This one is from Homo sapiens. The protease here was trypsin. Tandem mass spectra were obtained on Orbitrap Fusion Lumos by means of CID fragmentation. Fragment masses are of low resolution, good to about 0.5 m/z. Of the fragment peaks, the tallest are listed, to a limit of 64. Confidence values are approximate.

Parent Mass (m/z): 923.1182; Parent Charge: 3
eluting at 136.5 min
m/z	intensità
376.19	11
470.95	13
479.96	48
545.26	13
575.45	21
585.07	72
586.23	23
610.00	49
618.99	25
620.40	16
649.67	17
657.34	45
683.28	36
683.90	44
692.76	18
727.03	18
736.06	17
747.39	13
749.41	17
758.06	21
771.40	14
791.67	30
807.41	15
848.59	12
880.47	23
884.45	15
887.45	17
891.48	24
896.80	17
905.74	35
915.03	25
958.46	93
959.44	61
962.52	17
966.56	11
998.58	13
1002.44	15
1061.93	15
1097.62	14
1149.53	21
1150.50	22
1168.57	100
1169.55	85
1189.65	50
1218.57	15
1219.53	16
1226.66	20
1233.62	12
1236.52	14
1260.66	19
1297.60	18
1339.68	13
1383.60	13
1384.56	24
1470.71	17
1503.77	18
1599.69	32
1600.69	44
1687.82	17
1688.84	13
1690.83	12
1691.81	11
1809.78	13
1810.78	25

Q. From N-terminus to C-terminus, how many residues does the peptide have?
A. Residue count: 22.

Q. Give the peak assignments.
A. {"545.26": "y4+", "747.39": "y6+", "958.46": "y8+", "479.96": "y8++", "1168.57": "y10+", "585.07": "y10++", "1297.60": "y11+", "649.67": "y11++", "1384.56": "y12+", "692.76": "y12++", "657.34": "b4+", "887.45": "b6+", "1002.44": "b7+", "1149.53": "b8+", "1236.52": "b9+", "618.99": "b9++", "1383.60": "b10+", "1470.71": "b11+", "736.06": "b11++", "1599.69": "b12+", "1809.78": "b14+", "905.74": "b14++", "1061.93": "b17++", "1150.50": "y10-H2O+", "683.90": "y12-H2O++", "1218.57": "b9-H2O+", "1219.53": "b9-NH3+", "727.03": "b11-H2O++", "791.67": "b12-H2O++", "959.44": "y8+ 13C", "1169.55": "y10+ 13C"}

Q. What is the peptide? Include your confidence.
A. [TMT6plex]-DVNVTEDFSFSEPLPNTTNQQR
Est. probability: 99%
Also possible: none

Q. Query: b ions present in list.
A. b4, b6, b7, b8, b9, b10, b11, b12, b14 and b17.

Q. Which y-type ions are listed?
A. y4, y6, y8, y10, y11 and y12.

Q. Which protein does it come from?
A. RecQ-like DNA helicase BLM (BLM, P54132), residues 64 to 85.

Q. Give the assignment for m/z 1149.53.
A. The peak at m/z 1149.53 comes from b8+, that is, the first 8 residues (DVNVTEDF), charge 1+.